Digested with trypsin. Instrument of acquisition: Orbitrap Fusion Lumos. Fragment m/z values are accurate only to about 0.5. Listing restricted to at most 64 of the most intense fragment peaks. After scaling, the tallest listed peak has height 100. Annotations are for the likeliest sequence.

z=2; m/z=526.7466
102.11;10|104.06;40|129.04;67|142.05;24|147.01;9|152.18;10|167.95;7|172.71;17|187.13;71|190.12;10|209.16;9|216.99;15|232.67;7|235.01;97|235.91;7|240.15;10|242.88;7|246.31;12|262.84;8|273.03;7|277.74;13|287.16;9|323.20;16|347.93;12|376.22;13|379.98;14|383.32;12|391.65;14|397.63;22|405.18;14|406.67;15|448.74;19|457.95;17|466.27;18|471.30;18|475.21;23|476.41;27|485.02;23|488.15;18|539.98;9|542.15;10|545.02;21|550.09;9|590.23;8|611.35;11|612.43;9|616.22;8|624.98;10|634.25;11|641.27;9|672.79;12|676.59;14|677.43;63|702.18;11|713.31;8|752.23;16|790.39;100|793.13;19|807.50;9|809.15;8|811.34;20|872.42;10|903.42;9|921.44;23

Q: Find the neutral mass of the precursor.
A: Applying (m/z − 1.00728) × 2 yields 1051.479 Da.

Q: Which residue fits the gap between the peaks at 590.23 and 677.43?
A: The peaks are 87.20 apart, matching serine (S) with residue mass 87.03.

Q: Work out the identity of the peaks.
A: 147.01 -> y1 +K, 476.41 -> y4 +QNS, 590.23 -> y5 +N, 677.43 -> y6 +S, 790.39 -> y7 +L, 921.44 -> y8 +M, 376.22 -> b3 +MML, 129.04 -> y1-H2O, 235.01 -> a2

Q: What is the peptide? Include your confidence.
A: MMLSNQNSK, confident, 99%

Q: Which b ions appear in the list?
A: b3.

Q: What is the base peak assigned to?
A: m/z 790.39 is y7: the last 7 residues (LSNQNSK), charge 1+.

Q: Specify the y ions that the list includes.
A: y1, y4, y5, y6, y7 and y8.